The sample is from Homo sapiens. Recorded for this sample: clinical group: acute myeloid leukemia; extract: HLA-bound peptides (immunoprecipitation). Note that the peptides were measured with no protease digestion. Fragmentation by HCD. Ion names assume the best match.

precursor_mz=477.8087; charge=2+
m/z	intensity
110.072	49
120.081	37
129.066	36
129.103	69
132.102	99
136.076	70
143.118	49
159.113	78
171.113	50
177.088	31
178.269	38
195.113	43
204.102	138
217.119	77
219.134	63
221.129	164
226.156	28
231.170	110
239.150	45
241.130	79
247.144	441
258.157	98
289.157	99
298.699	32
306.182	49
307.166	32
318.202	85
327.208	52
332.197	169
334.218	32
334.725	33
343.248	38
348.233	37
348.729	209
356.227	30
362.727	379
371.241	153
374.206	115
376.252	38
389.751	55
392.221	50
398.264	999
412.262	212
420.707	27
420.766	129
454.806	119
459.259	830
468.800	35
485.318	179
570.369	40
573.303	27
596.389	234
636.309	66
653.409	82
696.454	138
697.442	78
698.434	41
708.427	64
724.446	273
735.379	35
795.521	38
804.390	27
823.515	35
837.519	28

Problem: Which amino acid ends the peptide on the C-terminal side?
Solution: Residue: leucine or isoleucine (L/I).

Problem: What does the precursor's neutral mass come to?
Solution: With 1.00728 as the proton mass, (m/z − 1.00728) × 2 = 953.603 Da.

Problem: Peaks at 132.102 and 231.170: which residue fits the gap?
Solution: The gap comes to 99.068. The residue that fits is valine (V), residue mass 99.068.

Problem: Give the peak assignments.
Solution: 132.102 is y1 +L, 231.170 is y2 +V, 258.157 is b2 +TR, 371.241 is b3 +L, 596.389 is b5 +PK, 298.699 is b5 2+, 653.409 is b6 +G, 327.208 is b6 2+, 724.446 is b7 +A, 362.727 is b7 2+, 823.515 is b8 +V, 412.262 is b8 2+, 241.130 is b2-NH3, 318.202 is b6-H2O 2+, 343.248 is a3, 696.454 is a7, 795.521 is a8, 468.800 is precursor-H2O 2+, 356.227 is internal KGAV

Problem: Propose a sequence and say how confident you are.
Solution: TRLPKGAVL
Certainty: 99%